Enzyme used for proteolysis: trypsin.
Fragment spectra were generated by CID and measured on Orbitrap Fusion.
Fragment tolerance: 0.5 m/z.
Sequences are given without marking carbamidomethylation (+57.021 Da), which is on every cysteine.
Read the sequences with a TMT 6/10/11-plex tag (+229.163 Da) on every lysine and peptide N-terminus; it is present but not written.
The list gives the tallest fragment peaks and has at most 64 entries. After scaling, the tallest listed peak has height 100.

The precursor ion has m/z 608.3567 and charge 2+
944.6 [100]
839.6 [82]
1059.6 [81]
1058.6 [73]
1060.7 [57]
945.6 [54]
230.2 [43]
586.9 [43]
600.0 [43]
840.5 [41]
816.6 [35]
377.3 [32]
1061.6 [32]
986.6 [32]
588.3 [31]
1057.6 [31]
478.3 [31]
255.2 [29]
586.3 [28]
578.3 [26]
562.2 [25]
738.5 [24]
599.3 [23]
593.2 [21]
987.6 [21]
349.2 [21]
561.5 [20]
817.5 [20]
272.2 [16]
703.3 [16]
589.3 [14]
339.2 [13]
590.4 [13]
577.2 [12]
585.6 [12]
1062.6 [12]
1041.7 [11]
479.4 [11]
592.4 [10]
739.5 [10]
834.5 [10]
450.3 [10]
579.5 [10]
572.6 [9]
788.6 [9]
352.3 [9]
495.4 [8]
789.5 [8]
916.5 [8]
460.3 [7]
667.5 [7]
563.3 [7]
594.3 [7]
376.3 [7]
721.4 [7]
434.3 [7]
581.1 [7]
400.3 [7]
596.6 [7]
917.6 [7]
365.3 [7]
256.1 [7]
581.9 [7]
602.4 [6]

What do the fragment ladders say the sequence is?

The precursor sits at m/z 608.3567 with charge 2+, so the neutral mass is 1214.699 Da.

y series, read from the C-terminus, starting from water plus a proton (19.018):
y2 272.2: +253.2 = perhaps P + R (order unknown)
y3 400.3: +128.1 = Q
y ion 738.5: +338.2 = a gap, not read here
y ion 839.6: +101.1 = T
The whole peptide (MH+) lies 376.1 above the last y ion, matching F with the terminal +229.16

The b ladder begins at 1.007 (a proton) and is read from the N-terminus:
b1 377.3: +376.3 = F with the terminal +229.16
b2 478.3: +101.0 = T
b4 703.3: +225.0 = perhaps P + Q (order unknown)
b5 816.6: +113.3 = L/I
b6 944.6: +128.0 = Q
b7 1041.7: +97.1 = P
From the final b ion to the whole peptide (MH+ minus water): 156.0 = R

Putting the steps together: FT<gap 225.0>LQPR. This is not a full sequence. I and L are not distinguished.

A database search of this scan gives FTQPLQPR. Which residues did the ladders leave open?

Gap 225.0 -> QP (225.111)
The peptide's calculated mass is 1214.697 Da.

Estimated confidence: 0.99
Fragment ions: {"255.2": "y2-NH3", "272.2": "y2", "349.2": "a1", "377.3": "b1", "400.3": "y3", "450.3": "a2", "460.3": "b2-H2O", "478.3": "b2", "479.4": "b2 isotope", "495.4": "y4-H2O", "578.3": "a3", "588.3": "b3-H2O", "592.4": "y5-H2O", "599.3": "precursor-H2O++", "703.3": "b4", "721.4": "y6-NH3", "738.5": "y6", "739.5": "y6 isotope", "788.6": "a5", "816.6": "b5", "817.5": "b5 isotope", "839.6": "y7", "840.5": "y7 isotope", "916.5": "a6", "944.6": "b6", "945.6": "b6 isotope", "1041.7": "b7"}